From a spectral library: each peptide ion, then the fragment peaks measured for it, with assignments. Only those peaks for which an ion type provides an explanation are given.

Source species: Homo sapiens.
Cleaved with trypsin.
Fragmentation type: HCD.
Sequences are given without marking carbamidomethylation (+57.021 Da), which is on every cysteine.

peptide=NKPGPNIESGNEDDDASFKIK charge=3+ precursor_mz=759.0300
102.055 77 imm. E
120.081 106 imm. F
129.102 999 y1-H2O
130.086 85 y1-NH3
147.113 110 y1
225.135 53 b2-H2O
226.118 256 b2-NH3
243.144 76 b2
260.196 64 y2
325.187 30 int. PNI
363.203 21 int. SFK
366.177 164 int. PGPN
388.289 89 y3
434.241 56 int. ASFK
476.286 26 int. SFKI
479.263 162 int. PGPNI
535.361 55 y4
591.284 26 b6-NH3
608.308 141 b6
622.396 107 y5
693.429 116 y6
808.458 75 y7
850.428 54 b8
923.483 84 y8
994.492 27 b10
1038.504 76 y9
P(correct): 99%